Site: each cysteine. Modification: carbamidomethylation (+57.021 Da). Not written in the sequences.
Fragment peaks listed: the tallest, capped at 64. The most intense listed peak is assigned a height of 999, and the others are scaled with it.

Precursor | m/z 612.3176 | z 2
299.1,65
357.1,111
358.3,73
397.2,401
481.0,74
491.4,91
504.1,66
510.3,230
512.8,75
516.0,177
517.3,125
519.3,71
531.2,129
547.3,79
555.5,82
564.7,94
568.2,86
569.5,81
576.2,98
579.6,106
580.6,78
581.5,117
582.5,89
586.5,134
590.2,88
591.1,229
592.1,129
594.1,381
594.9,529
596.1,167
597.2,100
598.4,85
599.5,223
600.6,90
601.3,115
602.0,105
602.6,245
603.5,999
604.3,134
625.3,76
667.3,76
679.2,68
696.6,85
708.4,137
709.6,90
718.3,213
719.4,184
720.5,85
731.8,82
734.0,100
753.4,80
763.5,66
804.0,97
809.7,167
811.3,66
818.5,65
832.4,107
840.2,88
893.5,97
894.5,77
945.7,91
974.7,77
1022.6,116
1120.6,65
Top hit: NSENAVVIYSK (confident, 99%)
Elemental formula: C53H86N14O19; Monoisotopic mass: 1222.6194 Da; Backbone bonds with an ion: 6 of 10; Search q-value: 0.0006
Identified fragments:
299.1,65 "?"
357.1,111 "?"
358.3,73 "?"
397.2,401 "y3"
481.0,74 "?"
491.4,91 "?"
504.1,66 "?"
510.3,230 "y4"
512.8,75 "?"
516.0,177 "?"
517.3,125 "?"
519.3,71 "?"
531.2,129 "?"
547.3,79 "?"
555.5,82 "y10 2+"
564.7,94 "?"
568.2,86 "?"
569.5,81 "?"
576.2,98 "?"
579.6,106 "?"
580.6,78 "?"
581.5,117 "?"
582.5,89 "?"
586.5,134 "?"
590.2,88 "?"
591.1,229 "?"
592.1,129 "?"
594.1,381 "?"
594.9,529 "?"
596.1,167 "?"
597.2,100 "?"
598.4,85 "?"
599.5,223 "?"
600.6,90 "?"
601.3,115 "?"
602.0,105 "?"
602.6,245 "?"
603.5,999 "p-H2O 2+"
604.3,134 "?"
625.3,76 "?"
667.3,76 "?"
679.2,68 "?"
696.6,85 "?"
708.4,137 "y6"
709.6,90 "?"
718.3,213 "?"
719.4,184 "?"
720.5,85 "?"
731.8,82 "?"
734.0,100 "?"
753.4,80 "?"
763.5,66 "?"
804.0,97 "?"
809.7,167 "?"
811.3,66 "?"
818.5,65 "?"
832.4,107 "?"
840.2,88 "?"
893.5,97 "y8"
894.5,77 "?"
945.7,91 "?"
974.7,77 "?"
1022.6,116 "y9"
1120.6,65 "?"

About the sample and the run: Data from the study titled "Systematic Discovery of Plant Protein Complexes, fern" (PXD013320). organism=Ceratopteris richardii. Protease used: trypsin. Instrument used: Orbitrap Fusion. Low-resolution MS/MS; allow 0.5 m/z on fragment masses.